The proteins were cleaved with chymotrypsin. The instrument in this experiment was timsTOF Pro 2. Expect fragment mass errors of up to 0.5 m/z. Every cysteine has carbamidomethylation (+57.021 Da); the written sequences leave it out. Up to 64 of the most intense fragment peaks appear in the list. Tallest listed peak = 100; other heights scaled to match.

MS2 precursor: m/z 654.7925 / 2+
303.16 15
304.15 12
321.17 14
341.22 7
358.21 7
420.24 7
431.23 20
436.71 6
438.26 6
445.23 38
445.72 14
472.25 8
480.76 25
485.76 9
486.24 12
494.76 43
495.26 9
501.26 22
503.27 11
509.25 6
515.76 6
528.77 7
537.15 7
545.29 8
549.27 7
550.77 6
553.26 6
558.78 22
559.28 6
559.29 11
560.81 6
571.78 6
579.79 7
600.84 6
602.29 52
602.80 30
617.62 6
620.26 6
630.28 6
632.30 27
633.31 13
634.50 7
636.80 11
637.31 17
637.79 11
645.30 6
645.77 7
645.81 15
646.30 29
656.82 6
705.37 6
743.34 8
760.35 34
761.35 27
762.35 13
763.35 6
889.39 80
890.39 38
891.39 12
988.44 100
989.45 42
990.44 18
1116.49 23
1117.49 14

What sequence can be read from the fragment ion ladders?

Taking the precursor at m/z 654.7925 with its charge of 2+, we get a neutral mass of 1307.570 Da.

From a start of water plus a proton (19.018), the y ions read from the C-terminal end:
y ion 321.17: +302.15 = an unresolved gap
y ion 420.24: +99.07 = V
y ion 549.27: +129.03 = E
From the last y ion up to MH+: 759.31 = an unresolved gap

The b ladder begins at 1.007 (a proton) and is read from the N-terminus:
b ion 501.26: +500.25 = an unresolved gap
b ion 632.30: +131.04 = M
b ion 760.35: +128.05 = K/Q
b ion 889.39: +129.04 = E
b ion 988.44: +99.05 = V
b ion 1116.49: +128.05 = K/Q
Delta (MH+ - H2O - last b): 174.08 = maybe S + S

That gives [500.25 Da]M(K/Q)EV(K/Q)[174.08 Da]; these steps do not settle the rest.

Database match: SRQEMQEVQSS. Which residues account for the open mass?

500.25: SRQE, 500.234 by calculation
174.08: SS, 174.064 by calculation
Its calculated mass is 1307.578 Da, and the precursor gives 1307.570.

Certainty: 0.99
Fragment matches:
* 988.44 = b8
* 889.39 = b7
* 602.29 = b10 2+ or y10-H2O 2+
* 494.76 = b8 2+
* 989.45 = b8 isotope
* 890.39 = b7 isotope
* 445.23 = b7 2+
* 760.35 = b6
* 632.30 = b5
* 1116.49 = b9
* 558.78 = b9 2+
* 501.26 = b4
* 645.81 = precursor-H2O 2+
* 303.16 = y3-H2O
* 321.17 = y3
* 1117.49 = b9 isotope
* 633.31 = b5 isotope
* 743.34 = b6-NH3
* 549.27 = y5
* 420.24 = y4